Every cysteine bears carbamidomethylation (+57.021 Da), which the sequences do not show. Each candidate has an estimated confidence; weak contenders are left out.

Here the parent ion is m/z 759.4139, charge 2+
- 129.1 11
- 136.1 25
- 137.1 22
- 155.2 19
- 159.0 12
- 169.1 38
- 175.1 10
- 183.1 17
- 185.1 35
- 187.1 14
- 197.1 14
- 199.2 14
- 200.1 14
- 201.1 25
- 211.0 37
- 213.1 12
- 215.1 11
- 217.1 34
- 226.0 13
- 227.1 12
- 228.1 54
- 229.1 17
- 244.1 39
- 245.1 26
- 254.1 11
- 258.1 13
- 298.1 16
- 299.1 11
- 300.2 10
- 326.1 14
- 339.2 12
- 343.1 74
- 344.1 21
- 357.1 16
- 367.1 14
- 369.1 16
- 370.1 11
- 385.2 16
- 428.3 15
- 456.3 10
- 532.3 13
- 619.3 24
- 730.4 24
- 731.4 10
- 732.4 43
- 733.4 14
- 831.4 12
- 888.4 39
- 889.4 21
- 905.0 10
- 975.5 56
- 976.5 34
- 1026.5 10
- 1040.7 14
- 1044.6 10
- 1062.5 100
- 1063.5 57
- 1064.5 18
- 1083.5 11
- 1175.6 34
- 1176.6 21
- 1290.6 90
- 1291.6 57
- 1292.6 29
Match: VQDLSSGVLSFSLR(+10) [almost certain]
Mods: a heavy SILAC label on R14 | Elemental formula: C60[13C]6H110N14[15N]4O22 | Matched intensity: 57% | Backbone bonds with an ion: 12 of 13 | Protein's organism: Homo sapiens | Neutral mass: 1516.813 Da | Order not fixed by the main ion series: V1-Q2
Peaks accounted for:
- 1062.5: y(10)
- 1290.6: y(12)
- 343.1: b(3)
- 1291.6: y(12)+i
- 1063.5: y(10)+i
- 975.5: y(9)
- 228.1: b(2)
- 732.4: y(6)
- 888.4: y(8)
- 211.0: b(2)-17
- 185.1: y(1)
- 976.5: y(9)+i
- 1175.6: y(11)
- 619.3: y(5)
- 889.4: y(8)+i
- 1176.6: y(11)+i
- 385.2: y(3)
- 298.1: y(2)
- 428.3: a(4)
- 326.1: b(3)-17
- 733.4: y(6)+i
- 532.3: y(4)
- 831.4: y(7)
- 456.3: b(4)
- 1044.6: y(10)-18

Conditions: Sampled organism(s): Homo sapiens. Instrument | Orbitrap Fusion. MS2 resolution: low (0.5 m/z tolerance).